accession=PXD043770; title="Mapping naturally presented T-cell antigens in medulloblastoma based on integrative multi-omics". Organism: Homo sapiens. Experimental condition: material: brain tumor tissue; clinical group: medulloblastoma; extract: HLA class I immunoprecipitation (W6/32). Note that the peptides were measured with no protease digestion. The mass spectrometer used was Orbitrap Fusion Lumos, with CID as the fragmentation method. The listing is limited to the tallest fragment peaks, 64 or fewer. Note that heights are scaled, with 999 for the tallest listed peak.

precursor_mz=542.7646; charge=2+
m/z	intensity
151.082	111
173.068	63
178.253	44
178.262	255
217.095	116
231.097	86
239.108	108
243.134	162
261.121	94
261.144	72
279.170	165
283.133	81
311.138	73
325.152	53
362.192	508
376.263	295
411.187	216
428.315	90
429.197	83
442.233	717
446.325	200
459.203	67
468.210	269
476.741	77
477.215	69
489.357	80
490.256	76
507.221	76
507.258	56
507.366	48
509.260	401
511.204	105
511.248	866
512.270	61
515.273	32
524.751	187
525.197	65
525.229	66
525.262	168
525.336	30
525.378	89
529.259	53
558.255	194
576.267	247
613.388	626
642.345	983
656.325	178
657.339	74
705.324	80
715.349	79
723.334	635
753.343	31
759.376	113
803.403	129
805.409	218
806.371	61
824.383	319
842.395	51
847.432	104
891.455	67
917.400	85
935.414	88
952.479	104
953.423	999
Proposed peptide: EIADFFTEL
Est. probability: 0.99
PTMs: none
Calculated mass: 1083.5124 Da
Precursor error: +2.0 ppm
Share of listed intensity explained: 36%
Cleavages seen: 6 of 8
Protein match: CDP-diacylglycerol--glycerol-3-phosphate 3-phosphatidyltransferase, mitochondrial (PGS1, Q32NB8)
Position in protein: 257-265
Protein's organism: Homo sapiens
Order not fixed by the main ion series: E1-I2, A3-D4
Peak labels:
151.082	111	?
173.068	63	?
178.253	44	?
178.262	255	?
217.095	116	?
231.097	86	?
239.108	108	?
243.134	162	b2+
261.121	94	?
261.144	72	y2+
279.170	165	?
283.133	81	?
311.138	73	?
325.152	53	?
362.192	508	y3+
376.263	295	?
411.187	216	b4-H2O+
428.315	90	?
429.197	83	b4+
442.233	717	?
446.325	200	?
459.203	67	?
468.210	269	?
476.741	77	?
477.215	69	?
489.357	80	?
490.256	76	?
507.221	76	?
507.258	56	?
507.366	48	?
509.260	401	y4+
511.204	105	?
511.248	866	?
512.270	61	?
515.273	32	?
524.751	187	?
525.197	65	?
525.229	66	?
525.262	168	?
525.336	30	?
525.378	89	?
529.259	53	?
558.255	194	b5-H2O+
576.267	247	b5+
613.388	626	?
642.345	983	?
656.325	178	y5+
657.339	74	?
705.324	80	b6-H2O+
715.349	79	?
723.334	635	b6+
753.343	31	y6-H2O+
759.376	113	?
803.403	129	?
805.409	218	?
806.371	61	b7-H2O+
824.383	319	b7+
842.395	51	y7+
847.432	104	?
891.455	67	?
917.400	85	?
935.414	88	b8-H2O+
952.479	104	?
953.423	999	b8+